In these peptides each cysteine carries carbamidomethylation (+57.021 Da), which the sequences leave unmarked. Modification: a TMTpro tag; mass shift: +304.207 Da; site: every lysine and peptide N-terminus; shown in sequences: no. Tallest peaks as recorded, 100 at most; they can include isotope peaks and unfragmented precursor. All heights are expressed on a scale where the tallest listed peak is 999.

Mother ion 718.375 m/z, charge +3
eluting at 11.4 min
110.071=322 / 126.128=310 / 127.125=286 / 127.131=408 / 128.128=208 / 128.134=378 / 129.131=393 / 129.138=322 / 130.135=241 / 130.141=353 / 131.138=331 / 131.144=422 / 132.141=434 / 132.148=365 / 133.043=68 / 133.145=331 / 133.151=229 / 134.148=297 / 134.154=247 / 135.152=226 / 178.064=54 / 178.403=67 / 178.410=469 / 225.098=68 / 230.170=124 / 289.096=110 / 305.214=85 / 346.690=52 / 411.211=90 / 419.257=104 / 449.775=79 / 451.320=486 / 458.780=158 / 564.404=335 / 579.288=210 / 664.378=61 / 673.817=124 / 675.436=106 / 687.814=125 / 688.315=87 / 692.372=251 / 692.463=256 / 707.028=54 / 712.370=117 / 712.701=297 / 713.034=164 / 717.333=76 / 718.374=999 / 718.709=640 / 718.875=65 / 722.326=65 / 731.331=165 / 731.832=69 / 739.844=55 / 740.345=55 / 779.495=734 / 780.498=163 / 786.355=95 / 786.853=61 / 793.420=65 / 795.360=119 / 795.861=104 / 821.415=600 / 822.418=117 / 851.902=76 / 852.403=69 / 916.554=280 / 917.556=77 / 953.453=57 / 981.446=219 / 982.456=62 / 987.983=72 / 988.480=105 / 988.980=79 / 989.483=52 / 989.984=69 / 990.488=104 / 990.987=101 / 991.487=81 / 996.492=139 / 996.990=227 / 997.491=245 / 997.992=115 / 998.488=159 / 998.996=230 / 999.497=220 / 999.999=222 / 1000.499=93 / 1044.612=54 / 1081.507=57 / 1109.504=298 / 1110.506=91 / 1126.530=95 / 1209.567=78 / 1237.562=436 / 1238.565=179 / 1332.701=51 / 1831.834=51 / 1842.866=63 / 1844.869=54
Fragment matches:
718.374,precursor^3
779.495,y4
718.709,precursor^3 iso1
821.415,b4
451.320,y1
1237.562,b7
132.141,tag reporter
131.144,tag reporter
127.131,tag reporter
129.131,tag reporter
128.134,tag reporter
132.148,tag reporter
130.141,tag reporter
564.404,y2
133.145,tag reporter
131.138,tag reporter
110.071,imm(H)
129.138,tag reporter
126.128,tag reporter
1109.504,b6
134.148,tag reporter
712.701,precursor-NH3^3
127.125,tag reporter
916.554,y5
692.463,y3
692.372,b3
134.154,tag reporter
130.135,tag reporter
133.151,tag reporter
135.152,tag reporter
981.446,b5
579.288,b2
128.128,tag reporter
1238.565,b7 iso1
731.331,b9^2
713.034,precursor-NH3^3 iso1
780.498,y4 iso1
458.780,y5^2
687.814,b8^2
795.360,b10^2
822.418,b4 iso1
712.370,precursor-H2O^3
289.096,internal CQ
675.436,y3-NH3
795.861,b10^2 iso1
419.257,b1
786.355,b10-H2O^2
1110.506,b6 iso1
688.315,b8^2 iso1
305.214,intact tag
449.775,y5-H2O^2
1209.567,a7
917.556,y5 iso1
851.902,b11^2
852.403,b11^2 iso1
731.832,b9^2 iso1
225.098,internal HS
133.043,imm(C(cam))
722.326,b9-H2O^2
793.420,a4
982.456,b5 iso1
664.378,a3
786.853,b10-H2O^2 iso1
953.453,a5
1081.507,a6
1044.612,y6
1332.701,y8
Plausible peptides:
- NCLECQQHSQLK | almost certain
Bond coverage: 11 of 11 | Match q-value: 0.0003 | Species: Homo sapiens | Observed mass: 2152.103 Da | Residues the ladder does not order: none

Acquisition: Material from Homo sapiens was analysed. Sample conditions: strain: HCT116; material: cell lysate; extract: soluble fraction after 48-58 °C heat gradient; multiplexed treatments: water control, O-acetyl-ADP-ribose, ADP-ribose, nicotinamide, NAD, AMP (1 mM each). The protease here was trypsin. The fragmentation method was HCD, and the measurements were made on Orbitrap Fusion Lumos.